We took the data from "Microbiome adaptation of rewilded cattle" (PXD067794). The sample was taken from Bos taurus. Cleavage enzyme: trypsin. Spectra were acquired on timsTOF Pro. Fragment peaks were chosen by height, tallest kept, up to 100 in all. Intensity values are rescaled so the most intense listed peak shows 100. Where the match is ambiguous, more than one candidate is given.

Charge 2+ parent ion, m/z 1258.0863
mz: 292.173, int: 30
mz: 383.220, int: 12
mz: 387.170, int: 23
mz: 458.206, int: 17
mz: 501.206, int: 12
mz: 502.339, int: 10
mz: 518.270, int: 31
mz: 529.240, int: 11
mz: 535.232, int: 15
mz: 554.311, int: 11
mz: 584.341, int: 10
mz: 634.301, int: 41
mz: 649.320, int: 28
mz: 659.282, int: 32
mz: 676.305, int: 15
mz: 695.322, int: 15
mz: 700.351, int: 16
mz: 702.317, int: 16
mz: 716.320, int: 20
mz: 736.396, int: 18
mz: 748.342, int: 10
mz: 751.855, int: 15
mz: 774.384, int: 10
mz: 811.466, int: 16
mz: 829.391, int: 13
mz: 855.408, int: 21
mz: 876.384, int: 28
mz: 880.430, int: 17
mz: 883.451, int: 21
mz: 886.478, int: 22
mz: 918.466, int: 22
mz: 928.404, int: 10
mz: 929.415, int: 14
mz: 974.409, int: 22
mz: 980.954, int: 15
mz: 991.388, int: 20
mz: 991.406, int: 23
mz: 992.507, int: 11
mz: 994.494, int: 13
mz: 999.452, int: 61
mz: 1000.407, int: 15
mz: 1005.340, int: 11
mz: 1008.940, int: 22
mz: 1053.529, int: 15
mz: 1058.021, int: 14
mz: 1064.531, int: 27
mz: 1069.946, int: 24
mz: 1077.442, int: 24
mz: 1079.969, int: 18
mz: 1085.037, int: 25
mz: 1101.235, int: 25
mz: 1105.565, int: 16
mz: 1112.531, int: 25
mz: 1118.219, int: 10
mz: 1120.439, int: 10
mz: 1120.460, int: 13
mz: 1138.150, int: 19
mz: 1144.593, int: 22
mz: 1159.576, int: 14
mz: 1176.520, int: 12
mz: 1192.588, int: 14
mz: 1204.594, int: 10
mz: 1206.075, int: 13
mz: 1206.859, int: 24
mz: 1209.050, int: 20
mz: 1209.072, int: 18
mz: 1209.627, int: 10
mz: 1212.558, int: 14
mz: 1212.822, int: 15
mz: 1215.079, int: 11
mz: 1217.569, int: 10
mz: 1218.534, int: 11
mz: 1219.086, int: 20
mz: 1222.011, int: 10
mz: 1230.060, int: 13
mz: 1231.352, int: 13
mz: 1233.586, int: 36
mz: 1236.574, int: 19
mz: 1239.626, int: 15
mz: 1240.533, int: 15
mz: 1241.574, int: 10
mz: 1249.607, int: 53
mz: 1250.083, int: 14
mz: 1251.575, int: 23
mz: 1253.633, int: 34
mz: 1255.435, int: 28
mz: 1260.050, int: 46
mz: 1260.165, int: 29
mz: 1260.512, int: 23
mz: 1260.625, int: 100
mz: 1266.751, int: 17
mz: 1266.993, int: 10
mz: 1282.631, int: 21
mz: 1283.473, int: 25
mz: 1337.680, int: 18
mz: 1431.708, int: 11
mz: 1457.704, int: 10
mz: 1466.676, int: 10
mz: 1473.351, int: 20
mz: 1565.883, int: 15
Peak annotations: 535.232 = y(5); 634.301 = y(6) +V; 928.404 = y(8) +FM[+15.9949]; 999.452 = y(9) +A; 1112.531 = y(10) +L; 1282.631 = y(12) +AV; 1058.021 = y(19)^2; 529.240 = b(5); 676.305 = b(6) +F; 876.384 = b(8) +AE; 991.406 = b(9) +D; 1120.460 = b(10) +E; 659.282 = b(6)-NH3
What it could be:
  ASQNQFAEDEIAVLAFM[+15.9949]VEDGSK (almost certain, 99%)
Formula: C108H167N27O40S
Calculated monoisotopic mass: 2514.1584 Da
Share of listed intensity explained: 16%
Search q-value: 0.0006
Source protein: Carbonic anhydrase 4 (CA4, Q95323)
Protein positions: 153-175
Species: Bos taurus
Cleavage: one end was not made by the enzyme
Residues whose order the peaks leave open: A1-N4, A7-E8, A12-V13, F16-M17, E19-K23